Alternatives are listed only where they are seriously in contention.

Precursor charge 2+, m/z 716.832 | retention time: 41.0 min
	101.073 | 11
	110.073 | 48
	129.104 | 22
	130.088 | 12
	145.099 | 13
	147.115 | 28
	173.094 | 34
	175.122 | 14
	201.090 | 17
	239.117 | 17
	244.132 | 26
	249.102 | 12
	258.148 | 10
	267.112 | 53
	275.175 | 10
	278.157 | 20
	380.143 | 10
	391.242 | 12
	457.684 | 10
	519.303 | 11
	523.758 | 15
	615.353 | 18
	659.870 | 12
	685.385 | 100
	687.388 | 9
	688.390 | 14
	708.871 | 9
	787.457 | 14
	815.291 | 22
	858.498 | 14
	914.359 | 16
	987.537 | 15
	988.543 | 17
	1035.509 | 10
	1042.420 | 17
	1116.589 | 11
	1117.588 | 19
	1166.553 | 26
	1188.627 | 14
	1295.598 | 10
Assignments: [(101.073, "immonium Q"), (110.073, "immonium H"), (129.104, "y1-H2O"), (130.088, "y1-NH3"), (147.115, "y1"), (239.117, "a2"), (249.102, "b2-H2O"), (267.112, "b2"), (278.157, "y2"), (380.143, "b3-H2O"), (391.242, "y3"), (457.684, "b8^2+"), (519.303, "y4"), (815.291, "b7"), (914.359, "b8"), (1035.509, "y9"), (1042.420, "b9"), (1166.553, "y10"), (1295.598, "y11")]
Sequence: HEMC(+57.02)DAAVQLMK - high, 99%
Modified residues: carbamidomethylation on C4
Molecular formula: C58H97N17O19S3
Bond coverage: 8 of 11
Precursor neutral mass: 1431.649 Da

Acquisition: Sample details: material: bacterial cells; medium: meat simulation medium; time: exponential growth phase. The digestion used trypsin. Tandem mass spectra were obtained on Q Exactive HF-X by means of HCD fragmentation.